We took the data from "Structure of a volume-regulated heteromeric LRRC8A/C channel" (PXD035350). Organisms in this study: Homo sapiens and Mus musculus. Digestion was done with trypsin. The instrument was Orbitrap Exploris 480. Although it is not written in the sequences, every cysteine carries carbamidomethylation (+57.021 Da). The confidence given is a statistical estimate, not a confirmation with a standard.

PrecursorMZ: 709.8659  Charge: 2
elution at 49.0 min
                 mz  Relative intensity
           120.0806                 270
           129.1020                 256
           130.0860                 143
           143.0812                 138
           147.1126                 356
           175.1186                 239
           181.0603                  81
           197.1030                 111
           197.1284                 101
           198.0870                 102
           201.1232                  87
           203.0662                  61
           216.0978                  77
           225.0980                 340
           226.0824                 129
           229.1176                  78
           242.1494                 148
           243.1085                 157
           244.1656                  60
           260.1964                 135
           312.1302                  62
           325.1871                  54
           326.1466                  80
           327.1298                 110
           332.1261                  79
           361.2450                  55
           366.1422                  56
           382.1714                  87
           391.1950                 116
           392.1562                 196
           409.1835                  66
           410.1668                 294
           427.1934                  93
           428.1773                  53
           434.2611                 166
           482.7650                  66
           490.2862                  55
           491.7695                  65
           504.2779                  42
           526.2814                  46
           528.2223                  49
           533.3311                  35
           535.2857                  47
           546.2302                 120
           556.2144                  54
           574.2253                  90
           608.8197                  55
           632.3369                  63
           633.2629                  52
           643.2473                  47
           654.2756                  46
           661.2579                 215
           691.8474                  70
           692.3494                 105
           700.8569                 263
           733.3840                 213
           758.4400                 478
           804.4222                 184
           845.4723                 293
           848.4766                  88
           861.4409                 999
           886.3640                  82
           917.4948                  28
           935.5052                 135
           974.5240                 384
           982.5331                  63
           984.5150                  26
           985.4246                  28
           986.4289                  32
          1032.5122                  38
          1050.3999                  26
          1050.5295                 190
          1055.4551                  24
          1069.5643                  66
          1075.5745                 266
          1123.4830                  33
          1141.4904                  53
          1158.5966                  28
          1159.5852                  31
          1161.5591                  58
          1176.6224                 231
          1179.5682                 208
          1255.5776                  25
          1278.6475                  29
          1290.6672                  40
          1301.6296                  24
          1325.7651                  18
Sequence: QNTTLGATQLSER
Reliability: 0.99
Runners-up: none found
Calculated mass: 1417.7161 Da | Precursor mass error: +0.8 ppm | Intensity explained: 39% | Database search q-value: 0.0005 | Source protein: Phosphatidylinositol 4-kinase alpha (PI4KA, P42356) | Residues: 1116-1128 | Taxon: Homo sapiens | Measured neutral mass: 1417.717 Da
Annotated peaks: [(175.1186, "y1"), (225.0980, "b2-H2O"), (226.0824, "b2-NH3"), (242.1494, "internal-LGA"), (243.1085, "b2"), (326.1466, "b3-H2O"), (327.1298, "b3-NH3"), (391.1950, "y3"), (427.1934, "b4-H2O"), (428.1773, "b4-NH3"), (504.2779, "y4"), (632.3369, "y5"), (700.8569, "parent-H2O++"), (733.3840, "y6"), (804.4222, "y7"), (861.4409, "y8"), (974.5240, "y9"), (1075.5745, "y10"), (1159.5852, "y11-NH3"), (1176.6224, "y11"), (1290.6672, "y12")]